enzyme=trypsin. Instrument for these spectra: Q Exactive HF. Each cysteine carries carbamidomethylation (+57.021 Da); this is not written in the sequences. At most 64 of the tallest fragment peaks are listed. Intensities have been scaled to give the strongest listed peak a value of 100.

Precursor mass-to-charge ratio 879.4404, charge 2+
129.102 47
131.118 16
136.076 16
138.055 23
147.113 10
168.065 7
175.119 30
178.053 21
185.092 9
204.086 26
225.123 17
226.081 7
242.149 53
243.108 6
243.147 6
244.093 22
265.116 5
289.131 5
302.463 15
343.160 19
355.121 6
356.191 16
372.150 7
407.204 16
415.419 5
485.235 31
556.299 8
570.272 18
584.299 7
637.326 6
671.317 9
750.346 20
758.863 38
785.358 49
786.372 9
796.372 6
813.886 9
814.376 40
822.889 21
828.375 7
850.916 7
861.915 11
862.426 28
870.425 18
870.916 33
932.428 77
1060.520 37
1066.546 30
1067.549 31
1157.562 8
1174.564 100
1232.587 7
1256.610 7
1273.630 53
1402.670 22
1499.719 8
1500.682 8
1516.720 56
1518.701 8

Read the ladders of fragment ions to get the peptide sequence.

Precursor m/z 879.4404 at 2+ works out to 1756.866 Da neutral mass.

Stepping through the y ions from the C-terminus, beginning from water plus a proton (19.018):
y1 175.119: +156.101 = R
y3 407.204: +232.085 = possibly M + T
y4 570.272: +163.068 = Y
y5 671.317: +101.045 = T
y6 785.358: +114.041 = N
y7 932.428: +147.070 = F
y8 1060.520: +128.092 = K
y9 1174.564: +114.044 = N
y10 1273.630: +99.066 = V
y11 1402.670: +129.040 = E
y12 1516.720: +114.050 = N
Remaining mass between the last y ion and MH+: 241.15 = possibly L/I + Q

b ions: N-terminus first, starting mass one proton (1.007):
b2 242.149: +241.142 = possibly L/I + Q
b3 356.191: +114.042 = N
b4 485.235: +129.044 = E
b5 584.299: +99.064 = V

That gives [gap 241.142]NEVNKFNTY[gap 232.085]R; these steps do not settle the rest.

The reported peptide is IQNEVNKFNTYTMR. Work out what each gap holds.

Gap 241.142 -> IQ (241.143)
Gap 232.085 -> TM (232.088)
Calculated mass 1756.857 Da; observed 1756.866 Da.

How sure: high
Peaks accounted for: imm(Y) at 136.08, y1 at 175.12, b2-17 at 225.12, int NE-18 at 226.08, b2 at 242.15, int QN at 243.11, int NK at 243.15, int NE at 244.09, int TY at 265.12, y2-17 at 289.13, int NEV at 343.16, b3 at 356.19, int QNE at 372.15, y3 at 407.20, b4 at 485.24, y4 at 570.27, b5 at 584.30, y10^2 at 637.33, y5 at 671.32, y12-17^2 at 750.35, y12^2 at 758.86, y6 at 785.36, y13-18^2 at 813.89, y13-17^2 at 814.38, y13^2 at 822.89, precursor-18^2 at 870.43, precursor-17^2 at 870.92, y7 at 932.43, y8 at 1060.52, y9 at 1174.56, y10-17 at 1256.61, y10 at 1273.63, y11 at 1402.67, y12 at 1516.72